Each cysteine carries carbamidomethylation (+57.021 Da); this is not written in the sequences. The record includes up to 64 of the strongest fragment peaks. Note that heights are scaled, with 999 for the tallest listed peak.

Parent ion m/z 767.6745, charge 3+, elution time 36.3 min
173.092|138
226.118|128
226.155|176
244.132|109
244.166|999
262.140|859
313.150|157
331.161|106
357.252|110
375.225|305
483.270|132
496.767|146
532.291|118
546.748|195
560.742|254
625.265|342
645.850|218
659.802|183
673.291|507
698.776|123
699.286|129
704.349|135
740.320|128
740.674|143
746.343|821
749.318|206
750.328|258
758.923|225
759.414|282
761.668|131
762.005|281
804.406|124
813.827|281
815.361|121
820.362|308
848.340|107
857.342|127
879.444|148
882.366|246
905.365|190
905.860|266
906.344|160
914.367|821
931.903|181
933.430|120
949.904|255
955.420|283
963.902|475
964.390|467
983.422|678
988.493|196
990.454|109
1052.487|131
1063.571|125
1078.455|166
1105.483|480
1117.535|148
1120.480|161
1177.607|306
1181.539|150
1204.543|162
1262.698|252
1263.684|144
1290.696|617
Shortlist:
#1 TREGNDFYHEM[Oxidation]TESNVIDK (secure)
Mods: oxidation on M11; Molecular formula: C96H145N27O37S; Theoretical neutral mass: 2300.0015 Da; Backbone bonds with an ion: 12 of 18; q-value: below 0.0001; Precursor neutral mass: 2300.002 Da
Marked peaks: y2+ 262.140; y3+ 375.225; y7+ 804.406; y9+ 1052.487; y10+ 1181.539; y11++ 659.802; b6+ 673.291; b7+ 820.362; b8+ 983.422; b9+ 1120.480; b9++ 560.742; b10++ 625.265; b11++ 698.776; b12++ 749.318; b13++ 813.827; b14++ 857.342; b15++ 914.367; b16++ 963.902; y2-H2O+ 244.132; y9-CH4SO+ 988.493; y10-CH4SO+ 1117.535; b14-H2O++ 848.340; b15-H2O++ 905.365; b15-NH3++ 905.860; precursor-CH4SO+++ 746.343; precursor-H2O+++ 761.668; precursor-NH3+++ 762.005
Further peaks fit a co-eluting peptide: RAAPSPQGNIANLPK/2 at m/z 767.43, with y2+ 244.166; y3+ 357.252; b5+ 483.270; b9+ 879.444; b11+ 1063.571; b12+ 1177.607; b13+ 1290.696

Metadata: Enzymatic digestion was performed using trypsin. Acquired on Q Exactive HF-X with HCD.